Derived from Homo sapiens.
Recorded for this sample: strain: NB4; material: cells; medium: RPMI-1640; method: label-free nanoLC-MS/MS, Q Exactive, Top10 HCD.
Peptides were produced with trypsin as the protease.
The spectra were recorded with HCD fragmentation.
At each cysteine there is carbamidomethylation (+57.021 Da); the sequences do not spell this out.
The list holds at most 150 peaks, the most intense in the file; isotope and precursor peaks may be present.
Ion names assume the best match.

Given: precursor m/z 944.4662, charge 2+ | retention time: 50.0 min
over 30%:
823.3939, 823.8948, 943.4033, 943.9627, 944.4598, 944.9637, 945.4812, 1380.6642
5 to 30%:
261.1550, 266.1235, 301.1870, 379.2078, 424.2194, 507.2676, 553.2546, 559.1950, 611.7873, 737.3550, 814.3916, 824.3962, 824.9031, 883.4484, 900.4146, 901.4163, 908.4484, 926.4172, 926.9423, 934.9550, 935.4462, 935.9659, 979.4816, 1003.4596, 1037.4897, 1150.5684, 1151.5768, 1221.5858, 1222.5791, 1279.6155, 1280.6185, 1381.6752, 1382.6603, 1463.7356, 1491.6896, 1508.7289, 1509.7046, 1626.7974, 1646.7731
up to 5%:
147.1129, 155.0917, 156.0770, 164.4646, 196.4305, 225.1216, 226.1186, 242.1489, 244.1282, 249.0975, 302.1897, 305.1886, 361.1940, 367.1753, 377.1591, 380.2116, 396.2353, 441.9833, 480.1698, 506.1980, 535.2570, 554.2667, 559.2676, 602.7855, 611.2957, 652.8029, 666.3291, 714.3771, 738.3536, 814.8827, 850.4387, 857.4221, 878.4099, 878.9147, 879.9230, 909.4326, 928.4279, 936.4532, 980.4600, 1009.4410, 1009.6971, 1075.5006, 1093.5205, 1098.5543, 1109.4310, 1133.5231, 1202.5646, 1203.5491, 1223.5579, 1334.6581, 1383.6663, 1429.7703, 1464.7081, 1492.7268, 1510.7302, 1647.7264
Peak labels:
  147.11 y1
  225.12 b2-NH3
  242.15 b2
  244.13 y2-NH3
  261.16 y2
  266.12 internal QH
  361.19 b3-H2O
  367.18 internal HQT
  379.21 b3
  380.21 b3 13C
  424.22 y3
  507.27 b4
  535.26 y4-H2O
  553.25 y4
  602.79 b10-NH3²⁺
  611.30 b10²⁺
  737.36 b6
  738.35 b6 13C
  814.39 y13-H2O²⁺
  814.88 y13-NH3²⁺
  823.39 y13²⁺
  823.89 y13²⁺ 13C
  824.40 y13²⁺ 13C2
  824.90 y13²⁺ 13C3
  850.44 b7
  878.41 y14-H2O²⁺
  878.91 y14-H2O²⁺ 13C
  908.45 y7
  934.96 precursor-H2O²⁺
  935.45 precursor-NH3²⁺
  943.96 precursor²⁺
  944.46 precursor²⁺ 13C
  944.96 precursor²⁺ 13C2
  979.48 b8
  1037.49 y8
  1093.52 b9
  1150.57 y9
  1151.58 y9 13C
  1221.59 b10
  1222.58 b10 13C
  1279.62 y10
  1280.62 y10 13C
  1334.66 b11
  1380.66 y11
  1381.68 y11 13C
  1491.69 y12-NH3
  1508.73 y12
Proposed peptides: {"LQHQTELENQLEYNK picked at isotope +1": "90%"}
Modifications: none; Chemical formula: C81H127N23O29; Share of listed intensity explained: 67%; Bonds covered: 13 of 14; Protein match: Serine/threonine-protein kinase TAO3 (TAOK3, Q9H2K8); Location: 677-691; Order taken from the database: L1-Q2